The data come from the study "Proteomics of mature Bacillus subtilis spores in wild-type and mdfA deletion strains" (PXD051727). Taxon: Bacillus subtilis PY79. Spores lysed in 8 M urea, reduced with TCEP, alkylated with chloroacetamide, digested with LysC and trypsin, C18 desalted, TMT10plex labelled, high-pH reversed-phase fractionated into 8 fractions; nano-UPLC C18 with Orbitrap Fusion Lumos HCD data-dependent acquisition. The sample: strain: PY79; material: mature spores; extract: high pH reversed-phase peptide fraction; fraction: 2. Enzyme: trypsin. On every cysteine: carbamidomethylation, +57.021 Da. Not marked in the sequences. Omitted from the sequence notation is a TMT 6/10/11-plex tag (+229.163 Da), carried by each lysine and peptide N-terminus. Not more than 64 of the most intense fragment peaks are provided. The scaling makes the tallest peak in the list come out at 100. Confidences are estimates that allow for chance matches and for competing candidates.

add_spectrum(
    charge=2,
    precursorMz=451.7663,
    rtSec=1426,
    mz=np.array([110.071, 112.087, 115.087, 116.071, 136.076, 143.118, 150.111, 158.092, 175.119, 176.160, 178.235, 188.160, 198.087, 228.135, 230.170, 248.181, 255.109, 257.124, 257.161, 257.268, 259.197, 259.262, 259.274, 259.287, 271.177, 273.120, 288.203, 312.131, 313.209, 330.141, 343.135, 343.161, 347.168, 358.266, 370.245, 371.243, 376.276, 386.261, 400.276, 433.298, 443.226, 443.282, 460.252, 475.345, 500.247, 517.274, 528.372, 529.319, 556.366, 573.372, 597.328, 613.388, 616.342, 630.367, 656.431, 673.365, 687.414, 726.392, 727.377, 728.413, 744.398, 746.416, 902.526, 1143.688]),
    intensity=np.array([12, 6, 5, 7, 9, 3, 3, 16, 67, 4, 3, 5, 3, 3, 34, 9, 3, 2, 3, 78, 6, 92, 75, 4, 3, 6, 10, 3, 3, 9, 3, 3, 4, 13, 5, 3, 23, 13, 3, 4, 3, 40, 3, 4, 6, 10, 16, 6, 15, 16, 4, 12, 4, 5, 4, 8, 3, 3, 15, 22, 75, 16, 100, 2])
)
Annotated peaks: 902.526 (precursor), 175.119 (y1), 443.282 (b3), 230.170 (tag ion), 728.413 (b6), 158.092 (y1-NH3), 528.372 (a4), 556.366 (b4), 358.266 (a2), 386.261 (b2), 613.388 (b5), 517.274 (y5), 330.141 (y3-NH3), 259.197 (a1), 112.087 (Imm-R-NH3), 500.247 (y5-NH3), 273.120 (y2-NH3), 616.342 (y6), 347.168 (y3), 443.226 (y4-NH3), 460.252 (y4), 343.161 (GLGD internal), 228.135 (GLG internal)
Candidate: GVGLGDR
How sure: 99%
Modified residues: only the fixed ones; Molecular formula: C35[13C]4H68N11[15N]O12; Theoretical neutral mass: 901.5184 Da; Mass error: -0.4 ppm; Backbone bonds with an ion: 6 of 6; Protein: Pyruvate carboxylase (pyc, Q9KWU4)